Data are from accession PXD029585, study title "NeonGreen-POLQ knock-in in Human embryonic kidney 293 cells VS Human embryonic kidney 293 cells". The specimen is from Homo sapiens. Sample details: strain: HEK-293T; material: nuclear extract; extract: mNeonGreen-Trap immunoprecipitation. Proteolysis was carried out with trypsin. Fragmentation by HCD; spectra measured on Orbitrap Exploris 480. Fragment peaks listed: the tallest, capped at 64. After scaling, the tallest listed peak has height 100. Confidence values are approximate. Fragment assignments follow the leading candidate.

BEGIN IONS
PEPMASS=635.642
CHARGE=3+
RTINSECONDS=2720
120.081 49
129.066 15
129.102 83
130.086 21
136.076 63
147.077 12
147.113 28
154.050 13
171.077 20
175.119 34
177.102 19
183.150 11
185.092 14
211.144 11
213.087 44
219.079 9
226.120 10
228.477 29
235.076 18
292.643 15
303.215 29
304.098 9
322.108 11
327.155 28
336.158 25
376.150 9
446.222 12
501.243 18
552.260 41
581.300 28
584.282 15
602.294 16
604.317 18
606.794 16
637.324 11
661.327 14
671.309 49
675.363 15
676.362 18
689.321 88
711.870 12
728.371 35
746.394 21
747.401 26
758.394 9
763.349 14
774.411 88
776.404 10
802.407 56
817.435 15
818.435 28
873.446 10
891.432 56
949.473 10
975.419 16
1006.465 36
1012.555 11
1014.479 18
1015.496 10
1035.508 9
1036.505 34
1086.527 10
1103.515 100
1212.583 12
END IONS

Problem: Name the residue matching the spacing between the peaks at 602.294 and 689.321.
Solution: The gap amounts to 87.027; the matching residue is serine (S) at residue mass 87.032.

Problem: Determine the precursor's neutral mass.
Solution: That works out to 1903.904 Da: (m/z − 1.00728) × 3.

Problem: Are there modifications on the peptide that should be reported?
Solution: No.

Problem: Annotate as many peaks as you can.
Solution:
1103.515: y8
689.321: b6
774.411: a7
129.102: y1-H2O
136.076: imm Y
802.407: b7
891.432: y6
120.081: imm F
671.309: b6-H2O
213.087: int PD
552.260: y8^2+
1006.465: y7
728.371: y5
303.215: y2
581.300: y4
147.113: y1
336.158: b6-H2O^2+
130.086: y1-NH3
501.243: b4
1014.479: b9
602.294: b5
292.643: b5-H2O^2+
584.282: b5-H2O
185.092: int PD-CO
661.327: a6
446.222: y6^2+
183.150: int IP-CO
211.144: int IP
376.150: int PDY

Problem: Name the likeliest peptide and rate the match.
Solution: RESQTSIPDYFYDRK (very strong, 99%)
Likely co-fragmented peptide: SM[Oxidation]SMAAAGGAFRP, 2+, precursor 635.29. Ions: b2 235.076, b3 322.108, y6 604.317, y7 675.363, y8 746.394, y9 817.435, y11 1035.508